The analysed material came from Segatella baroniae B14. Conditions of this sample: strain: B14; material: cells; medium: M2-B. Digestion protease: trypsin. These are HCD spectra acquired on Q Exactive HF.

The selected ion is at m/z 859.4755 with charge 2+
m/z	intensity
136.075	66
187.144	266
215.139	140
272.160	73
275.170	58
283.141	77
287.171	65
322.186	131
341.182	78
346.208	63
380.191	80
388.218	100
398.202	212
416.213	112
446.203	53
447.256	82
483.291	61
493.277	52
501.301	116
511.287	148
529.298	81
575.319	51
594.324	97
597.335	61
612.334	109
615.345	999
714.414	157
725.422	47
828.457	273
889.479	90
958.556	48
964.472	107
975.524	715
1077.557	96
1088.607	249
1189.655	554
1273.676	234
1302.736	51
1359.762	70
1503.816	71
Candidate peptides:
- TLGSGITIFNVPATAGAK, 99%
Mods: none
Elemental formula: C77H128N20O24
Calculated monoisotopic mass: 1716.9410 Da
Share of listed intensity explained: 79%
Bond coverage: 13 of 17
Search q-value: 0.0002
From protein: Putative TonB-dependent outer membrane receptor protein (PBR_1092, D8E003)
Location: 747-764
Organism: Segatella baroniae
Observed mass: 1716.936 Da
Order taken from the database: T1-L2, P12-A13, G16-K18
Interpreted peaks: a2 187.144, b2 215.139, b3 272.160, y3 275.170, b4-18 341.182, y4 346.208, a5 388.218, b5-18 398.202, b5 416.213, y5 447.256, a6 501.301, b6-18 511.287, b6 529.298, y7-18 597.335, b7-18 612.334, y7 615.345, y8 714.414, b8-18 725.422, y9 828.457, y10 975.524, y11 1088.607, y12 1189.655, y13 1302.736, y14 1359.762, y16 1503.816
Likely interfering peptide: YPANPVLTSEIPDFR, 2+, precursor 859.94. Ions: y2 322.186, b4 446.203, y8 964.472, y9 1077.557, y11 1273.676